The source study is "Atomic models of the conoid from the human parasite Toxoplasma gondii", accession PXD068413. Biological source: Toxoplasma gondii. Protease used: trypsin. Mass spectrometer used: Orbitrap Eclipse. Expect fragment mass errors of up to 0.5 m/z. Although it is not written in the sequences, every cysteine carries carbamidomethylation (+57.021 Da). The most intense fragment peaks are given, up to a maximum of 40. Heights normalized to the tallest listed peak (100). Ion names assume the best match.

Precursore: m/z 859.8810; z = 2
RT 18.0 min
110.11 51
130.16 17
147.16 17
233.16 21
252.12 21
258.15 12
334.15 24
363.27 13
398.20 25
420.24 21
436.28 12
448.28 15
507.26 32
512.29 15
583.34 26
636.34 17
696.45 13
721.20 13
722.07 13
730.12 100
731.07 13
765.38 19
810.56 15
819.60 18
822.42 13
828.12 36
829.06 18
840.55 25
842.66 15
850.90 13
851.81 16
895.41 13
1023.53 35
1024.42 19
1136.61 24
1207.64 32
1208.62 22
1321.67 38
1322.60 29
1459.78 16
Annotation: y1 (147.16) | y3 (363.27) | y4 (420.24) | y5 (507.26) | y6 (636.34) | y7 (765.38) | y9 (1023.53) | y10 (1136.61) | y11 (1207.64) | y12 (1321.67) | y13(2+) (730.12) | b3 (398.20) | b4 (512.29) | b5 (583.34) | b6 (696.45) | y1-NH3 (130.16) | y2-H2O (258.15) | a2 (233.16) | p-H2O(2+) (850.90) | Imm-H (110.11) | y9 iso1 (1024.42) | y11 iso1 (1208.62) | y12 iso1 (1322.60)
Top hit: M[Oxidation]LHNAIEEEESGSEK, 0.99
Modifications: oxidation on M1; Molecular formula: C69H111N19O30S; Bonds covered: 11 of 14; Protein match: Uncharacterized protein (TGME49_226990, S8EXS4); Position in protein: 314-328; Measured neutral mass: 1717.747 Da; Order not fixed by the main ion series: M1-L2, S13-E14